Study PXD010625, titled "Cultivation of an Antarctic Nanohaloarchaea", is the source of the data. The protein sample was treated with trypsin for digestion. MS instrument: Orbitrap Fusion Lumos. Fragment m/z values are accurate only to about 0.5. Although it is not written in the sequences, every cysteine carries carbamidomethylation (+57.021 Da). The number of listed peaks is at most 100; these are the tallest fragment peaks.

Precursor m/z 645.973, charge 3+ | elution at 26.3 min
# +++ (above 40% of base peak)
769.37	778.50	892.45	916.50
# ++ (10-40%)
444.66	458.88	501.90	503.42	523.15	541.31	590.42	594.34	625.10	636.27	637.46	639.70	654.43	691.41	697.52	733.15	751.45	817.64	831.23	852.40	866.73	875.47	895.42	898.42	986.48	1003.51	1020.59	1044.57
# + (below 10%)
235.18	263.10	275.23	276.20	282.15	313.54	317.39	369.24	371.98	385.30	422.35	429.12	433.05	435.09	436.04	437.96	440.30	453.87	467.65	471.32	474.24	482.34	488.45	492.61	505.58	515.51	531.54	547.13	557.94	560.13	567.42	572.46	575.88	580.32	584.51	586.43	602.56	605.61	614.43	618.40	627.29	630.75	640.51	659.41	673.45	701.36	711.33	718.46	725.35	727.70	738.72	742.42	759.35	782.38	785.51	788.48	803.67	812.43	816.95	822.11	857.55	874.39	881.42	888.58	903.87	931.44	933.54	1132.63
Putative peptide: GSHSATLDFQNSTSGEVAK
P(correct): 99%
Also possible: nothing close
Formula: C80H126N24O32 | Theoretical neutral mass: 1934.8970 Da | Matched intensity: 46% | Bonds covered: 14 of 18 | Measured neutral mass: 1934.897 Da | Order not fixed by the main ion series: G1-H3, G15-E16, V17-A18
Fragment ions: 317.39: y3, 503.42: y5, 590.42: y6, 691.41: y7, 778.50: y8, 892.45: y9, 1020.59: y10, 584.51: y11 2+, 282.15: b3, 369.24: b4, 440.30: b5, 541.31: b6, 654.43: b7, 769.37: b8, 916.50: b9, 458.88: b9 2+, 1044.57: b10, 523.15: b10 2+, 895.42: b18 2+, 673.45: y7-H2O, 875.47: y9-NH3, 1003.51: y10-NH3, 501.90: y10-H2O 2+, 751.45: b8-H2O